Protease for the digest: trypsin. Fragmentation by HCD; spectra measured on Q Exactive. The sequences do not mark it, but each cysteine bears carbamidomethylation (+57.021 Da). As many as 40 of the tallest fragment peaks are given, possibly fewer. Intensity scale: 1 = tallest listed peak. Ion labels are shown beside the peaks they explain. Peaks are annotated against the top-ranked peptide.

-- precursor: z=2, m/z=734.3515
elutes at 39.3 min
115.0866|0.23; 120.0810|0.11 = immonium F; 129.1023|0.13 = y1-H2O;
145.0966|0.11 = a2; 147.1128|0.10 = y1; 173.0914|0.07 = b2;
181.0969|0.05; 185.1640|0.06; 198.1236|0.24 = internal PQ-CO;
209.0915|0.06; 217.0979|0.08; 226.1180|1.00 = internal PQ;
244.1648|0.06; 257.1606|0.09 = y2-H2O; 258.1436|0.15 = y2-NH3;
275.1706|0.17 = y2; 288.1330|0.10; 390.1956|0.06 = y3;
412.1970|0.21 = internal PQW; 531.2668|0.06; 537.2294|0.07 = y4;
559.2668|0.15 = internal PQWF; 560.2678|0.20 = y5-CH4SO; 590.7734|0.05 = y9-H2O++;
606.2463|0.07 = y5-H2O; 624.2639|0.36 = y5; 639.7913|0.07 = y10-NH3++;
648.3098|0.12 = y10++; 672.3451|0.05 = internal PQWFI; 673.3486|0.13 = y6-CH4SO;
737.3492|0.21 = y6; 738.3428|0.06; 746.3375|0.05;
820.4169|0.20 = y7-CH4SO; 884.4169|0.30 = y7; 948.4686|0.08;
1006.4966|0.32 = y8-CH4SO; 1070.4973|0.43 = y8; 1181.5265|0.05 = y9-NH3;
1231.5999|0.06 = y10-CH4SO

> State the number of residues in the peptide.
Number of residues: 12.

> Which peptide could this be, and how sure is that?
ATPQWFISM[+15.9949]DQK 0.99

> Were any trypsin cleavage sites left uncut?
It has none.

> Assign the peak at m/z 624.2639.
m/z: 624.2639 | Ion: y5 | Description: the last 5 residues (SMDQK), charge 1+

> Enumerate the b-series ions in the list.
b2.